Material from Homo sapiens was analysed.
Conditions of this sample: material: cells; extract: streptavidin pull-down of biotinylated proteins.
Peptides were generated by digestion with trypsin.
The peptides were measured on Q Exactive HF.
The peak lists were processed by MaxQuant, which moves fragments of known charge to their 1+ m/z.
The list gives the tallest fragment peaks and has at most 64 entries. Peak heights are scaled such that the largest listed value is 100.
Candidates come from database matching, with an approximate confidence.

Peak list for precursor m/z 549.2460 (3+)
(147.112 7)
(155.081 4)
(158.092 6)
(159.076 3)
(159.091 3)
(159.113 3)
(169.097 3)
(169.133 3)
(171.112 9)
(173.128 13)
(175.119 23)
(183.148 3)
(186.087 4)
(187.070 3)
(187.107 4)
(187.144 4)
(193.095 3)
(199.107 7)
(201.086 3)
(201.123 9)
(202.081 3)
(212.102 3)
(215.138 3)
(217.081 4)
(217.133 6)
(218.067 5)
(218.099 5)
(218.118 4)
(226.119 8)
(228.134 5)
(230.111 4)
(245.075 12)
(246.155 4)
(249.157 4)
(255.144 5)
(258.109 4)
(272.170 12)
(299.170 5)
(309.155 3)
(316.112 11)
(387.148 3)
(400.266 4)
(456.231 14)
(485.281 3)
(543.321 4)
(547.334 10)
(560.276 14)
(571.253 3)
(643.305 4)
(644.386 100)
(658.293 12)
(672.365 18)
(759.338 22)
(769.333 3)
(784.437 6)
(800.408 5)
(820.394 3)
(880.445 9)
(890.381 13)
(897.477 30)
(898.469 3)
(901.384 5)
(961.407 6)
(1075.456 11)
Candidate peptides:
#1 AADEALNAMTSN(+0.98)GSHR: 99%
Modifications: deamidation on N12 | Molecular formula: C64H104N22O27S | Error: -0.0 ppm | Bonds covered: 9 of 15 | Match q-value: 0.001 | Protein match: Stromal interaction molecule 1 (STIM1, Q13586) | Organism: Homo sapiens | Order not shown by the fragments: A1-D3, A5-N7, G13-H15
Annotated peaks:
(147.112 7) ?
(155.081 4) ?
(158.092 6) y1-NH3
(159.076 3) ?
(159.091 3) ?
(159.113 3) ?
(169.097 3) ?
(169.133 3) ?
(171.112 9) ?
(173.128 13) ?
(175.119 23) y1
(183.148 3) ?
(186.087 4) ?
(187.070 3) ?
(187.107 4) ?
(187.144 4) ?
(193.095 3) ?
(199.107 7) ?
(201.086 3) ?
(201.123 9) ?
(202.081 3) ?
(212.102 3) ?
(215.138 3) ?
(217.081 4) ?
(217.133 6) ?
(218.067 5) ?
(218.099 5) ?
(218.118 4) ?
(226.119 8) ?
(228.134 5) ?
(230.111 4) a3
(245.075 12) ?
(246.155 4) ?
(249.157 4) ?
(255.144 5) ?
(258.109 4) b3
(272.170 12) ?
(299.170 5) internal ALN
(309.155 3) ?
(316.112 11) internal ADE
(387.148 3) b4
(400.266 4) ?
(456.231 14) y4
(485.281 3) ?
(543.321 4) ?
(547.334 10) ?
(560.276 14) ?
(571.253 3) y5
(643.305 4) ?
(644.386 100) ?
(658.293 12) y6
(672.365 18) ?
(759.338 22) y7
(769.333 3) ?
(784.437 6) ?
(800.408 5) ?
(820.394 3) ?
(880.445 9) ?
(890.381 13) y8
(897.477 30) ?
(898.469 3) ?
(901.384 5) ?
(961.407 6) y9
(1075.456 11) b11